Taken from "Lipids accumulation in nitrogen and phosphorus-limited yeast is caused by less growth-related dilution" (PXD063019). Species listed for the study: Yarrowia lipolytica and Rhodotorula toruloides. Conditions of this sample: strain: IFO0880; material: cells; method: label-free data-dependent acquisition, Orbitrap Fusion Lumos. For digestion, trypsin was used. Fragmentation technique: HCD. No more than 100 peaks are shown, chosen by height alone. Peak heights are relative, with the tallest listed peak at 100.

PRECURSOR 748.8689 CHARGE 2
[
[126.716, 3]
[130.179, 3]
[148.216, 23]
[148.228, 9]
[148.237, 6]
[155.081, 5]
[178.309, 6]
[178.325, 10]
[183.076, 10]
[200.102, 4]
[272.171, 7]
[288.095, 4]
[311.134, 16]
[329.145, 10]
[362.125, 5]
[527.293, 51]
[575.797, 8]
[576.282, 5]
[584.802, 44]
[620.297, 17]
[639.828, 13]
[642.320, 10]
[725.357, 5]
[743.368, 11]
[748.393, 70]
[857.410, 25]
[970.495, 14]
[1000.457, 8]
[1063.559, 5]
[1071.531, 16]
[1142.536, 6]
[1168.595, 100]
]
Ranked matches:
- EAQPTLNTDPSAPR (99%)
Calculated monoisotopic mass: 1495.7267 Da | Precursor error: -2.3 ppm | Share of listed intensity explained: 63% | Bonds covered: 7 of 13 | Neutral mass: 1495.723 Da | Order not fixed by the main ion series: E1-Q3, P4-T5, P10-A12, P13-R14
Annotation:
ion	m/z
y11	1168.595
y5	527.293
y11^2	584.802
y8	857.410
b3-18	311.134
y9	970.495
y12-18^2	639.828
y7	743.368
b2-18	183.076
b3	329.145
y6	642.320
y11-18^2	575.797
y2	272.171
y7-18	725.357
y11-17^2	576.282
internal AQ	200.102